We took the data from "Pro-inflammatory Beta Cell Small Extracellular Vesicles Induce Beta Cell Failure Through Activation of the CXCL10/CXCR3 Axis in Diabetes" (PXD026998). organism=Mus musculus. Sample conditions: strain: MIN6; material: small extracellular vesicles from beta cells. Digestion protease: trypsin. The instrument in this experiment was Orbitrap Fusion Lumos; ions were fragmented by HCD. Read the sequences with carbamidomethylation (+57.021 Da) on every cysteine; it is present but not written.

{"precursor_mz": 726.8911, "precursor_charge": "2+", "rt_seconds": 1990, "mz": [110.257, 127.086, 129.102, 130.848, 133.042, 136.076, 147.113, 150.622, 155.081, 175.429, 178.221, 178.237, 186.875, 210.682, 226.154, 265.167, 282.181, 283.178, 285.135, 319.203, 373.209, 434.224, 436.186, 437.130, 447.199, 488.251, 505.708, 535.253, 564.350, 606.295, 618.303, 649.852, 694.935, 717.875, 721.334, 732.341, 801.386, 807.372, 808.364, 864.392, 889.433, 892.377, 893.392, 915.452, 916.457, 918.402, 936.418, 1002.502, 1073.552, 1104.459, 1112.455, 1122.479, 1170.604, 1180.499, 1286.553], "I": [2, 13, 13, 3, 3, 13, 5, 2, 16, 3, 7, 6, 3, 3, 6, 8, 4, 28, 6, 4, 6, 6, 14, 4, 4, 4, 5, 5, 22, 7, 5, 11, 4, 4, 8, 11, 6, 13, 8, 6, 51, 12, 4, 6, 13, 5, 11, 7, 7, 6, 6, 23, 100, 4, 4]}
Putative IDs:
1. GPKPALPAGTEDTAK (almost certain)
Mods: none
Mass error: +3.9 ppm
Share of listed intensity explained: 55%
Cleavages seen: 9 of 14
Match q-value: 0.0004
Species: Bos taurus
Neutral mass: 1451.768 Da
Order taken from the database: G1-P2, P7-A8, G9-E11, T13-A14
Peak labels: 1170.604 y12, 889.433 y9, 283.178 b3, 564.350 b6, 155.081 b2, 129.102 y1-H2O, 127.086 a2, 649.852 y13(2+), 265.167 b3-H2O, 721.334 y7, 1073.552 y11, 1002.502 y10, 226.154 int. PK, 434.224 y4, 147.113 y1, 717.875 parent-H2O(2+), 282.181 int. PAL, 319.203 y3